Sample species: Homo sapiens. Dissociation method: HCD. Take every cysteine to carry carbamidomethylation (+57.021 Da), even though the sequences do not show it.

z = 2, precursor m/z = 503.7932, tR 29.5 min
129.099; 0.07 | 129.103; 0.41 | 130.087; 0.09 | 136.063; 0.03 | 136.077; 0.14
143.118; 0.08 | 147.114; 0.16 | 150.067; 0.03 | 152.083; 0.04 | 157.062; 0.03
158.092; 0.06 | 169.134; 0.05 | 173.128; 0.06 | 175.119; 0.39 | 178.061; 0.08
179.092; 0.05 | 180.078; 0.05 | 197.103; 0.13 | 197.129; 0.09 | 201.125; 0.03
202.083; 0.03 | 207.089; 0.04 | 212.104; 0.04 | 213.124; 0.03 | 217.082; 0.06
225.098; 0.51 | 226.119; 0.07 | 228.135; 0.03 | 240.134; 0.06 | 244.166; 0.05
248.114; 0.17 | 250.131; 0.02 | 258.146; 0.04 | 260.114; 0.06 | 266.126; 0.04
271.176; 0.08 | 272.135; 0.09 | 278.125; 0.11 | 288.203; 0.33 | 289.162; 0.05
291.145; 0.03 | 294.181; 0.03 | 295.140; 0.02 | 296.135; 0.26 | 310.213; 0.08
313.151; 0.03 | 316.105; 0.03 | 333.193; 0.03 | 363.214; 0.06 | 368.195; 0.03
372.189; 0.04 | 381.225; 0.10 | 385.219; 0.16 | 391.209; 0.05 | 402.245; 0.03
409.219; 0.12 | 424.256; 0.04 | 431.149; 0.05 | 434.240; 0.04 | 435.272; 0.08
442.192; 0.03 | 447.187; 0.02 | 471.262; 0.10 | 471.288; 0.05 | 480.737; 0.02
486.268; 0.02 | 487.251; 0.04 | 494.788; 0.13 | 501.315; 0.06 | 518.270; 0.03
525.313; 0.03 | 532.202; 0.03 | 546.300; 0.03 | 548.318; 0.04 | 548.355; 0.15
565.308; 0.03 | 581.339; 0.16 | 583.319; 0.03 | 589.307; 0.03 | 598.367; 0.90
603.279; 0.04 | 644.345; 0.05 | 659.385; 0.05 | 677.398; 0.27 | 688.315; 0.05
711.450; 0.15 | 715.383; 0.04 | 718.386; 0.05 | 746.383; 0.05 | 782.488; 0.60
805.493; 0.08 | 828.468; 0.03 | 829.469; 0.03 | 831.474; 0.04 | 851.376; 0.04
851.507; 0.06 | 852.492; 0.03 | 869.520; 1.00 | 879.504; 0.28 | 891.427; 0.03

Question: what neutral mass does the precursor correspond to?
1005.572 Da; that is (m/z − 1.00728) times 2.

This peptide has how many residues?
The peptide is 9 residues long.

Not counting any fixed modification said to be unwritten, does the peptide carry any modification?
No modification to report.

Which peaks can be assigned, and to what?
{"y1 +R": 175.119, "y2 +N": 289.162, "y3 +I": 402.245, "y4 +V": 501.315, "y5 +P": 598.367, "y6 +I": 711.450, "y7 +A": 782.488, "y8 +S": 869.520, "b2 +HS": 225.098, "b3 +A": 296.135, "b4 +I": 409.219, "y1-17": 158.092, "y2-17": 272.135, "y3-17": 385.219, "y5-17": 581.339, "y8-18": 851.507, "y8-17": 852.492, "b2-18": 207.089, "b3-18": 278.125, "b4-18": 391.209, "a2": 197.103, "a4": 381.225, "p-18^2+": 494.788, "int PV-28": 169.134, "int PV": 197.129, "int IN": 228.135, "int IPV": 310.213, "int PVIN": 424.256}

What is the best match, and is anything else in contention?
1. HSAIPVINR [high, 99%]

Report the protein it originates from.
Aminopeptidase N (ANPEP, P15144), residues 650 to 658.

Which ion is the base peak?
For m/z 869.520, the assignment is y8: the last 8 residues (SAIPVINR), charge 1+.

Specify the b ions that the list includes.
b2, b3 and b4.